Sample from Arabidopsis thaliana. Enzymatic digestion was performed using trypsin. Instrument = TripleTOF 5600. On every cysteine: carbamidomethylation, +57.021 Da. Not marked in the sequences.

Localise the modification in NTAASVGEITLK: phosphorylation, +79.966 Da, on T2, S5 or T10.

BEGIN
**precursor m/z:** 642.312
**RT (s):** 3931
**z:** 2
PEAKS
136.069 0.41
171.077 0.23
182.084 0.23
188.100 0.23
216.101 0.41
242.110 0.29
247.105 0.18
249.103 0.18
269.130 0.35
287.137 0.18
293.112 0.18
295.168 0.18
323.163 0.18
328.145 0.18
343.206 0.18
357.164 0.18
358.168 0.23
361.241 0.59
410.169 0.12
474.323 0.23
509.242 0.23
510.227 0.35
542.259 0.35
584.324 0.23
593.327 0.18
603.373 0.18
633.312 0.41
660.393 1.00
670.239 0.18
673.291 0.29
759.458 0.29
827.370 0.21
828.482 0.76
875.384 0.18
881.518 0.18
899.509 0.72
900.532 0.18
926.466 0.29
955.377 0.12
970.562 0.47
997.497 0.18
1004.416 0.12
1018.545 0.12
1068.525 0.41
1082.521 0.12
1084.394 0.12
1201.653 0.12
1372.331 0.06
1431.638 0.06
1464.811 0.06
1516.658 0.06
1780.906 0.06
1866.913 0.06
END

NTAAS[+79.9663]VGEITLK, with S5 as the site. S5, not T2, is consistent with b2 at 216.101, b4 at 358.168 and y10 at 1068.525. The evidence from y3 at 361.241, y6 at 660.393 and y7 at 759.458 fits S5 and not T10.

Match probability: 0.90
Peak labels: 188.100 [a2], 216.101 [b2], 287.137 [b3], 358.168 [b4], 361.241 [y3], 474.323 [y4], 593.327 [precursor-H3PO4²⁺], 603.373 [y5], 633.312 [precursor-H2O²⁺], 660.393 [y6], 759.458 [y7], 828.482 [y8-H3PO4], 899.509 [y9-H3PO4], 926.466 [y8], 970.562 [y10-H3PO4], 997.497 [y9], 1068.525 [y10]